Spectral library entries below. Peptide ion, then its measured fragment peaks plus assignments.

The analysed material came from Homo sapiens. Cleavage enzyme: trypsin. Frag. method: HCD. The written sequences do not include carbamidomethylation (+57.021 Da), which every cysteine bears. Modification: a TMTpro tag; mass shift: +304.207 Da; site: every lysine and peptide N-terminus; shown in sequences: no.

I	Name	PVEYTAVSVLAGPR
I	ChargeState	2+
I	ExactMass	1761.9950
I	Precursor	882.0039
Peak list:
110.07  11.4
120.08  16.6
175.12  16.9 y1
227.75  8.0
230.17  19.0
233.18  9.4
255.14  10.9 y2-NH3
274.19  9.6
305.21  24.1 cleaved tag
312.17  10.1 y3-NH3
438.74  10.3
451.32  16.5
473.34  16.9 a2
474.26  22.3
476.28  21.7
499.30  7.9
501.34  17.5 b2
573.33  9.4
630.38  22.0 b3
692.41  10.2
699.41  8.7 y7
758.41  8.7
793.44  8.3 b4
869.52  15.3 y9
894.49  9.7 b5
965.53  12.7 b6
970.57  18.6 y10
1133.63  35.5 y11
1262.68  26.4 y12
1361.74  10.1 y13
1458.79  23.7
1513.81  8.2
1533.84  12.2
1584.85  10.9
1590.86  10.5
1600.86  22.0
1601.86  78.7
1602.86  100.0
1605.87  46.7
1607.88  63.6
Posterior probability: 99%

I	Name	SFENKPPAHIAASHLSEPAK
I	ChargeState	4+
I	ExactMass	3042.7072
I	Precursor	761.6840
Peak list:
110.07  57.3 imm. H
175.12  14.4
230.17  15.9
305.21  14.2 cleaved tag
310.21  10.4 y3^2
436.26  13.9
451.32  32.6 y1
522.36  12.5 y2
530.31  14.4
539.64  29.7 b9^3
577.33  15.7 b10^3
601.01  19.4 b11^3
607.86  47.7 b5^2
619.41  100.0 y3
624.69  19.7 b12^3
647.70  21.6
653.70  15.2 b13^3
690.06  17.4
693.38  15.2
729.42  19.0
729.92  21.6
730.44  10.6 y4-H2O
740.43  29.1 b8^2
748.45  11.7 y4
752.96  10.8
753.45  17.3
770.48  12.9
794.96  10.8
808.96  29.3 b9^2
835.48  45.2 y5
901.02  15.4 b11^2
936.54  11.5 b12^2
948.57  18.5 y6
971.04  16.2 b13-H2O^2
980.05  12.8 b13^2
1360.65  16.7
1361.65  37.1
1364.81  32.4
1366.82  42.7
1367.67  12.4
Posterior probability: 99%